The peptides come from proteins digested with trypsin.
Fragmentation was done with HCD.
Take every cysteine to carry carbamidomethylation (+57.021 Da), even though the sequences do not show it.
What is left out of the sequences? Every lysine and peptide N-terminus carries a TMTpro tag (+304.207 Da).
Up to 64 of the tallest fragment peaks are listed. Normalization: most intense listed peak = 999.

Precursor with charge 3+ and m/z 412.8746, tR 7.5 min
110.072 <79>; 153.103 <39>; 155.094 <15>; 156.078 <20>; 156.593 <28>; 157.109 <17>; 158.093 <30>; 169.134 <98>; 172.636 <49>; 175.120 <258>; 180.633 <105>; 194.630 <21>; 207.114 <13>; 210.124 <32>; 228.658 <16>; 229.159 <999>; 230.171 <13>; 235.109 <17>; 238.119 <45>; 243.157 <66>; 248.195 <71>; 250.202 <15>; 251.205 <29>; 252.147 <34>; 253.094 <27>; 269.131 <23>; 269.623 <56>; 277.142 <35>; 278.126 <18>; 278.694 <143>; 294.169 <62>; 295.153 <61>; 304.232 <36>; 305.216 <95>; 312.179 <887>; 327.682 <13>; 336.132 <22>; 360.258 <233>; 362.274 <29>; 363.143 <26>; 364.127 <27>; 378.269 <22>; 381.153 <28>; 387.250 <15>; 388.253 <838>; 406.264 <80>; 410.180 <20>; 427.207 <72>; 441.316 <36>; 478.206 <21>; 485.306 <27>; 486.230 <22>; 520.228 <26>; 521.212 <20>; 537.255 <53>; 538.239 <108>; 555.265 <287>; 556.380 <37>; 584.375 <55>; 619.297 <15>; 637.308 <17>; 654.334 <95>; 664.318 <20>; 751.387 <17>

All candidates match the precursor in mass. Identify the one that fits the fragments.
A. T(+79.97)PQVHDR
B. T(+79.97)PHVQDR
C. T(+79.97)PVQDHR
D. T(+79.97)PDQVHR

The answer is C, T(+79.97)PVQDHR.

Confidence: 99%
Peak labels:
312.179,y2
555.265,y4
175.120,y1
538.239,y4-17
654.334,y5
305.216,whole tag
110.072,H immonium
427.207,y3
294.169,y2-18
295.153,y2-17
269.623,y4-17^2
584.375,b3-98
537.255,y4-18
158.093,y1-17
381.153,internal QDH
156.593,y2^2
485.306,b2-98
269.131,y4-18^2
486.230,b1
410.180,y3-17
157.109,y1-18
637.308,y5-17
751.387,y6